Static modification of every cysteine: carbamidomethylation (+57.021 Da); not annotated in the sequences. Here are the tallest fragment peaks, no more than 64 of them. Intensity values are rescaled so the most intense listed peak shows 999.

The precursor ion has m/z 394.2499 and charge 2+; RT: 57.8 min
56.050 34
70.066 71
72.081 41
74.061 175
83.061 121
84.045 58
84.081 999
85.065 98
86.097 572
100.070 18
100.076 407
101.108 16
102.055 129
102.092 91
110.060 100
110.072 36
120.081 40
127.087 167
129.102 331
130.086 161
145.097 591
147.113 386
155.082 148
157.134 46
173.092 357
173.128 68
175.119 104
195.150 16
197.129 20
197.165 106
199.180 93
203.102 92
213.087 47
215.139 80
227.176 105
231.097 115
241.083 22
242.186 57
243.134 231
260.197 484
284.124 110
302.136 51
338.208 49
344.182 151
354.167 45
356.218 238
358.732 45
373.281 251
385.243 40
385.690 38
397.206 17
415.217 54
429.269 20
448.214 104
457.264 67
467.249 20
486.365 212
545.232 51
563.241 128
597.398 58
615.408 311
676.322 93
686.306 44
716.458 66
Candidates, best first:
1) ATELILK	0.50
2) ATEIIIK	0.50
Measured neutral mass: 786.485 Da
Annotated peaks (first sequence): 74.061 (immonium T) | 84.045 (immonium E-H2O) | 84.081 (immonium K-NH3) | 86.097 (immonium L/I) | 101.108 (immonium K) | 102.055 (immonium E) | 129.102 (y(1)-H2O) | 130.086 (y(1)-NH3) | 145.097 (a(2)) | 147.113 (y(1)) | 155.082 (b(2)-H2O) | 173.092 (b(2)) | 199.180 (internal LI-CO) | 203.102 (internal TE-CO) | 213.087 (internal TE-H2O) | 215.139 (internal EL-CO) | 227.176 (internal LI) | 231.097 (internal TE) | 242.186 (y(2)-H2O) | 243.134 (internal EL) | 260.197 (y(2)) | 284.124 (b(3)-H2O) | 302.136 (b(3)) | 338.208 (internal ELI-H2O) | 344.182 (internal TEL) | 356.218 (internal ELI) | 358.732 (y(6)(2+)) | 373.281 (y(3)) | 385.243 (precursor-H2O(2+)) | 397.206 (b(4)-H2O) | 415.217 (b(4)) | 457.264 (internal TELI) | 486.365 (y(4)) | 597.398 (y(5)-H2O) | 615.408 (y(5)) | 716.458 (y(6))

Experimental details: The origin of the sample is Drosophila melanogaster. Sample details: material: whole larvae lysate; extract: anti-Myc immunoprecipitation. Proteolytic enzyme: trypsin. Instrument = Q Exactive.